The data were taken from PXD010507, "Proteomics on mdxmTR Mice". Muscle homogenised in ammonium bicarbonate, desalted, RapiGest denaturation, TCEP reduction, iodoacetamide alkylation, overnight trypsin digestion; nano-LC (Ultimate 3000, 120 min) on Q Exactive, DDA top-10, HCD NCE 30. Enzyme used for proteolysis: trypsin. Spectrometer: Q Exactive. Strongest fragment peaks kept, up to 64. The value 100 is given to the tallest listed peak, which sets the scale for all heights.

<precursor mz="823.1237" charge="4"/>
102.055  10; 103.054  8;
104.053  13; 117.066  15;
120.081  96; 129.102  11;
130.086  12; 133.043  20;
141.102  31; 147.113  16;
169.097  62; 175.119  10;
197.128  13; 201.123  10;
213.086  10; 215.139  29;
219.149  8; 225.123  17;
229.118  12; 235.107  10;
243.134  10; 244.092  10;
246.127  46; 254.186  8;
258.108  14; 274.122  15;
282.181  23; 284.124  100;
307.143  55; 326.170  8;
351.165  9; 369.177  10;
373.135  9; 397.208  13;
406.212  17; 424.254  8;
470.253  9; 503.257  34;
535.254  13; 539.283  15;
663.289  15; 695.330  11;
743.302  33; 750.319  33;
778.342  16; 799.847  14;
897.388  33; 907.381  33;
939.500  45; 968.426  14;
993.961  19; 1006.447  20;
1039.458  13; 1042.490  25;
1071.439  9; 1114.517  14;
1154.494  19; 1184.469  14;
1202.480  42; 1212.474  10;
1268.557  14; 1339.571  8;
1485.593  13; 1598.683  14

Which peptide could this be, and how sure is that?
C(+57.02)LSEVEHDTMPADLPAIAADFVEDQEVC(+57.02)K [near certain]

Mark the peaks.
102.055: Imm-E
104.053: Imm-M
120.081: Imm-F
129.102: y1-H2O
130.086: y1-NH3
133.043: a1
141.102: internal PA-CO
147.113: y1
169.097: internal PA
201.123: internal LS
229.118: internal EV
244.092: internal DQ
246.127: a2
258.108: internal QE
274.122: b2
282.181: internal LPA
284.124: internal PAD
307.143: y2
326.170: internal DLP
373.135: internal EDQ
397.208: internal PADL
406.212: y3
424.254: internal PAIAA
535.254: y4
539.283: internal PAIAAD
743.302: b13++
778.342: y6
799.847: b14++
907.381: y7
1006.447: y8
1071.439: b9
1184.469: b10-H2O
1202.480: b10
1339.571: y11
1485.593: b13
1598.683: b14